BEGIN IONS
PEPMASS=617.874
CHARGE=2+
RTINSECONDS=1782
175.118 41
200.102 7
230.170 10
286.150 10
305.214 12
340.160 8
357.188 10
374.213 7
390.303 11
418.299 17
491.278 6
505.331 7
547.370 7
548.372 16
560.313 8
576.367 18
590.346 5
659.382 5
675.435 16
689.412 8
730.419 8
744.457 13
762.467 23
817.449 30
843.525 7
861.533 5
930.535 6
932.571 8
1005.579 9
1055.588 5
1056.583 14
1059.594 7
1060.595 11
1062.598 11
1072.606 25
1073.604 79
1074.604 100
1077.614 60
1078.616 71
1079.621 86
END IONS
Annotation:
  175.118 y1 +R
  374.213 y3 +AQ
  560.313 y5 +SV
  659.382 y6 +V
  730.419 y7 +A
  817.449 y8 +S
  418.299 b1 +(+304.21)-I
  505.331 b2 +S
  576.367 b3 +A
  675.435 b4 +V
  762.467 b5 +S
  861.533 b6 +V
  932.571 b7 +A
  286.150 y2-NH3
  357.188 y3-NH3
  744.457 b5-H2O
  843.525 b6-H2O
  390.303 a1
  548.372 a3
  305.214 whole tag
Proposed sequence: (+304.21)-ISAVSVAQR
Reliability: high
PTMs: a TMTpro tag on the N-terminus
Calculated mass: 1233.7366 Da
Explained intensity: 34%
Bonds covered: 8 of 8
Precursor neutral mass: 1233.733 Da

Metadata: Taxon: Homo sapiens. Sample details: material: cells. Digested with trypsin. Fragmentation: HCD.